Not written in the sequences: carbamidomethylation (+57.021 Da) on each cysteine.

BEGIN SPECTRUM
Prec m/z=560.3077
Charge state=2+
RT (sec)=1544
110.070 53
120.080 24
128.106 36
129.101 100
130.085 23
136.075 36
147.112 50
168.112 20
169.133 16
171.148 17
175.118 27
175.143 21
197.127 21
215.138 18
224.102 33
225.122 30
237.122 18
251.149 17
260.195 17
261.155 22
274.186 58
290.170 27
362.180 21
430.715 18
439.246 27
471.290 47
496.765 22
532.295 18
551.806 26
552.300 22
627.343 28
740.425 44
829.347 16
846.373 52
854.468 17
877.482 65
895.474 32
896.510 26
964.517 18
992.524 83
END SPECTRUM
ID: (+42.01)-ISHLTEHLK [more likely than not, 80%]
Identified fragments:
110.070 → H immonium
128.106 → a1
129.101 → y1-H2O
130.085 → y1-NH3
147.112 → y1
215.138 → a2
225.122 → b2-H2O
260.195 → y2
362.180 → b3-H2O
430.715 → b7²⁺
439.246 → y7²⁺
627.343 → y5
740.425 → y6
877.482 → y7
964.517 → y8

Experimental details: The specimen is from Flavobacterium johnsoniae UW101. Sample details: strain: UW101; material: soluble fraction; extract: SDS-PAGE gel bands, trypsin digest. Digest: trypsin. Instrument: Orbitrap Fusion Lumos.